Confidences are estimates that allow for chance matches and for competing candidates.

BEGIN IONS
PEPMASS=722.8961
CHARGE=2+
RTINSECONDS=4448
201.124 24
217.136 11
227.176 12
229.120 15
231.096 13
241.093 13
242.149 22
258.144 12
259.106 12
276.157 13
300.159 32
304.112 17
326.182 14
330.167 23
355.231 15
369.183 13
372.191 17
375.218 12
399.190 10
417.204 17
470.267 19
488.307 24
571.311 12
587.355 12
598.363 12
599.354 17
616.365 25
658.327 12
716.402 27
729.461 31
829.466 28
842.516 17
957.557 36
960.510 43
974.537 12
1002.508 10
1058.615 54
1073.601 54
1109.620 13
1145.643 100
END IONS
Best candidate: DALSTDLIQLVEK, probability 0.99
Intensity explained: 54%; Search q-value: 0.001
Fragment annotation: 276.16 y2; 375.22 y3; 488.31 y4; 616.37 y5; 729.46 y6; 957.56 y8; 1058.62 y9; 1145.64 y10; 300.16 b3; 258.14 y2-H2O; 598.36 y5-H2O; 369.18 b4-H2O; 201.12 internal-LS; 227.18 internal-LI; 229.12 internal-DL; 242.15 internal-IQ; 304.11 internal-STD; 330.17 internal-TDL

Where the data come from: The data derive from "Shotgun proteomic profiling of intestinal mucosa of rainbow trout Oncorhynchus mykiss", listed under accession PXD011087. organism=Oncorhynchus mykiss. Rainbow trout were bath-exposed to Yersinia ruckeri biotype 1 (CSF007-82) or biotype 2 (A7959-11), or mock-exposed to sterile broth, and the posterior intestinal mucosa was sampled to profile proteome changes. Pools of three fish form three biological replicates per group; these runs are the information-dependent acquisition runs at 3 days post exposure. For digestion, trypsin was used. The instrument in this experiment was TripleTOF 5600.